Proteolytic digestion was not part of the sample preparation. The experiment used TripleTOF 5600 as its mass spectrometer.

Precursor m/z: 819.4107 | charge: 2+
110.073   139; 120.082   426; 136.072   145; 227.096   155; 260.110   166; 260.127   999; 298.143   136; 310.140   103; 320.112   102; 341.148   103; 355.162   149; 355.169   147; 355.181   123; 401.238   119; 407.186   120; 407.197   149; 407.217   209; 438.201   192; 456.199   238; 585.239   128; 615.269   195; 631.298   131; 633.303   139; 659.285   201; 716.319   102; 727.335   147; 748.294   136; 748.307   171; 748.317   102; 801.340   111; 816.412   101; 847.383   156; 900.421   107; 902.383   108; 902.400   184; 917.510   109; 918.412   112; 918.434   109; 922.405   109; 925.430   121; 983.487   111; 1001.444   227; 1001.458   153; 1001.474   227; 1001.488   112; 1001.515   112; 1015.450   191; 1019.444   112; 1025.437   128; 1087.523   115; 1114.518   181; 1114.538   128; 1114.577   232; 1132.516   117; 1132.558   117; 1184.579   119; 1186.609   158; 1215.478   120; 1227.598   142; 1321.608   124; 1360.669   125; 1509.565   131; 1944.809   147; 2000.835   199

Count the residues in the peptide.
15 amino acid residues.

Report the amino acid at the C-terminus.
Glycine, i.e. G.

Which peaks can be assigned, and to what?
120.08 [imm(F)], 260.13 [y3], 355.16 [internal PEQ], 407.20 [y4], 748.32 [internal PEQTEY], 847.38 [b7], 900.42 [b8-H2O], 918.41 [b8], 1001.46 [b9-H2O], 1019.44 [b9], 1114.54 [b10-H2O], 1132.56 [b10], 1184.58 [y11], 1360.67 [b12-H2O]

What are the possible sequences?
VPEQTEYATIVFPSG [99%]